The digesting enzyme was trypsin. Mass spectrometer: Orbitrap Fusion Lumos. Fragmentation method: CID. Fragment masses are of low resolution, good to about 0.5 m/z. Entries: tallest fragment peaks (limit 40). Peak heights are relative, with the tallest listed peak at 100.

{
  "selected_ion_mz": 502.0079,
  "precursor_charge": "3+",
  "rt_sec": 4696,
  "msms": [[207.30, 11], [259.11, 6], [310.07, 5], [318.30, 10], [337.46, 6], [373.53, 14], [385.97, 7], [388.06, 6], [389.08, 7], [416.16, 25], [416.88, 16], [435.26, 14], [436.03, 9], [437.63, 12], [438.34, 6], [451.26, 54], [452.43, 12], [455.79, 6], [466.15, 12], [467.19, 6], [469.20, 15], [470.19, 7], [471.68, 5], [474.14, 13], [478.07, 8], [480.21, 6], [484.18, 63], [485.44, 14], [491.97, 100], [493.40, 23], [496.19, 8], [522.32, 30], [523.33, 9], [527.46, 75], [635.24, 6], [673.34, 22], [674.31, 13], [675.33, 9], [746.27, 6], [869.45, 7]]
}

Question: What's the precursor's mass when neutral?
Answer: 1503.002 Da [(m/z − 1.00728) × 3].

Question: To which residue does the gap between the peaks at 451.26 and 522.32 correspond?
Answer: Gap 71.06: alanine (A), residue mass 71.04.

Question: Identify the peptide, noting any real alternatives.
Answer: (+304.21)-VLGVPVIAK(+304.21)
Match confidence: 99%

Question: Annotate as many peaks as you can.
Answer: b7^2+ = 491.97 | b8^2+ = 527.46 | y1 = 451.26 | y2 = 522.32 | y5^2+ = 416.16 | b4 = 673.34 | b6^2+ = 435.26 | b4 isotope = 674.31 | y6^2+ = 466.15 | y1 isotope = 452.43 | y3^2+ = 318.30 | y2 isotope = 523.33 | prec-H2O^3+ = 496.19 | b5^2+ = 385.97 | b6 = 869.45 | b4^2+ = 337.46 | y3 = 635.24